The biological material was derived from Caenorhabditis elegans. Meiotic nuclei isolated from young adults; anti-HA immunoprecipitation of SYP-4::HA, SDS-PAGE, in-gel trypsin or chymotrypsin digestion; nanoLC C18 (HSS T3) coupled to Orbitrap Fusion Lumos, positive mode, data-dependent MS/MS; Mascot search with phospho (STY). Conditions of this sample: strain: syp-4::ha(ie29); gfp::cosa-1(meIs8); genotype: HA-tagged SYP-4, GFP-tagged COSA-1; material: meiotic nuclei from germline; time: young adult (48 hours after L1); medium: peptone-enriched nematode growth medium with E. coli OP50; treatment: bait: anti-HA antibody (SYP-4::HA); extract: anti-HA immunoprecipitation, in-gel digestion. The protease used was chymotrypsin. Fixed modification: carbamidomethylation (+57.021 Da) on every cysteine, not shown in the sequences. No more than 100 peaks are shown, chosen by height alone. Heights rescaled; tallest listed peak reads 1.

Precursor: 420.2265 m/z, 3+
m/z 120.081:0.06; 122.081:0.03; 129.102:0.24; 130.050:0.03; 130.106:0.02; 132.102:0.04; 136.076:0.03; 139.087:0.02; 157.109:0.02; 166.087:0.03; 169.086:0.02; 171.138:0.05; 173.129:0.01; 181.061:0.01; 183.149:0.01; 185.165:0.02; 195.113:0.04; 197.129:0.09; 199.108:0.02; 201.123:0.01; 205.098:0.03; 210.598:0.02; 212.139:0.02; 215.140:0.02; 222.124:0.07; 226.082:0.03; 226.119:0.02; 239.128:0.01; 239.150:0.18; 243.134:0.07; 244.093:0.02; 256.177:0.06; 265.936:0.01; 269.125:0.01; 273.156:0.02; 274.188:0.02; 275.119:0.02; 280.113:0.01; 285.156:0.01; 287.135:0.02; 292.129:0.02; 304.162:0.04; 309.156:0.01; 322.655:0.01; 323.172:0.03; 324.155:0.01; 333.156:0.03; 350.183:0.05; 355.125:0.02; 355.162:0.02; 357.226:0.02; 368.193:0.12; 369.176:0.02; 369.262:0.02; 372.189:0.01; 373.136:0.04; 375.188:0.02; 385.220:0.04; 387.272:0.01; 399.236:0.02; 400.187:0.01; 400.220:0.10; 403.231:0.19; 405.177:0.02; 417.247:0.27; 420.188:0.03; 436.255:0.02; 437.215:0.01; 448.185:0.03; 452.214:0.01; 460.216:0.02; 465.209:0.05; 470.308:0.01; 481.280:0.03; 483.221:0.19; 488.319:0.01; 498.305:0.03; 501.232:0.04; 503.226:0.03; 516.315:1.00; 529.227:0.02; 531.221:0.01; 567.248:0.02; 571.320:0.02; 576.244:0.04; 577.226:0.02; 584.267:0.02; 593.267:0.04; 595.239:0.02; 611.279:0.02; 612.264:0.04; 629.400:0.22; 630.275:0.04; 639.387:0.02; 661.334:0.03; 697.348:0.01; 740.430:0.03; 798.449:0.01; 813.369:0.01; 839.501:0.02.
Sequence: EKQDEIVREL - 0.99
Calculated monoisotopic mass: 1257.6565 Da; From protein: F-actin-capping protein subunit beta (cap-2, P34686); Measured neutral mass: 1257.658 Da; Order not fixed by the main ion series: E1-D4, R8-E9
Peak identities: 132.102 -> y1, 243.134 -> y2-H2O, 244.093 -> QD internal, 256.177 -> VR internal, 355.125 -> QDE-H2O internal, 368.193 -> b3-H2O, 369.176 -> b3-NH3, 369.262 -> IVR internal, 372.189 -> KQD internal, 373.136 -> QDE internal, 385.220 -> VRE internal, 399.236 -> y3-H2O, 400.220 -> y3-NH3, 417.247 -> y3, 483.221 -> b4-H2O, 498.305 -> y4-H2O, 501.232 -> b4, 516.315 -> y4, 612.264 -> b5-H2O, 629.400 -> y5, 630.275 -> b5, 740.430 -> y6-H2O